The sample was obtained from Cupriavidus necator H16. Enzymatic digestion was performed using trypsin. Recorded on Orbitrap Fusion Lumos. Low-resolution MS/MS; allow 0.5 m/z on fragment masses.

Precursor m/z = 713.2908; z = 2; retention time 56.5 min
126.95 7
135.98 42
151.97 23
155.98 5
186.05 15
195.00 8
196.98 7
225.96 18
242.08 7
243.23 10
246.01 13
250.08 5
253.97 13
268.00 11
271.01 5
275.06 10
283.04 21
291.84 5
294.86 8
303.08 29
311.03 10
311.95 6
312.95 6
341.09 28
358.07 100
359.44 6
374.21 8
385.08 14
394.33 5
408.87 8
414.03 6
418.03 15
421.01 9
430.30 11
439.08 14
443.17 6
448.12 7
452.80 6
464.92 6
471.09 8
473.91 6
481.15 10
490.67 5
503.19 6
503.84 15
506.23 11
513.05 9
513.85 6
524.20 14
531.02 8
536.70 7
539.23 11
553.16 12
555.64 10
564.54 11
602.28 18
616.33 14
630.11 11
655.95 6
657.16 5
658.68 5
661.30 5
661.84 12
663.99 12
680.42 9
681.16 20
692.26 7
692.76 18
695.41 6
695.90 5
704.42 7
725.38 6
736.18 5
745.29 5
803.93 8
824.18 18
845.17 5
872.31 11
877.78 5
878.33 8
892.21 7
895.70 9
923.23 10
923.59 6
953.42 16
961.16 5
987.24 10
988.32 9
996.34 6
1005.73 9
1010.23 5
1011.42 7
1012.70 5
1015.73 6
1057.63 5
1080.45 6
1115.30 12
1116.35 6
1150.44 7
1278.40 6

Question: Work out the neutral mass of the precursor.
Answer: It comes to 1424.567 Da, via (m/z − 1.00728) × 2.

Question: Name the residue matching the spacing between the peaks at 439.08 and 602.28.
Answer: Delta = 163.20; match: tyrosine (Y) (residue mass 163.06).

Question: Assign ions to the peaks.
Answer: 303.08: y2; 418.03: y3; 824.18: y6; 987.24: y7; 1115.30: y8; 1278.40: y9; 311.03: b2; 439.08: b3; 602.28: b4; 845.17: b6; 692.26: y5-NH3; 421.01: b3-H2O; 283.04: a2; 135.98: immonium Y; 1116.35: y8 M+1

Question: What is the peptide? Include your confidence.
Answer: M[+15.9949]YQYDQYDQR (very strong, 99%)

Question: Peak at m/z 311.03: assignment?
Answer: m/z 311.03: b2, the first 2 residues (MY), charge 1+.

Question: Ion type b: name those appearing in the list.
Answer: b2, b3, b4 and b6.

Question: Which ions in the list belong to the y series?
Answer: y2, y3, y6, y7, y8 and y9.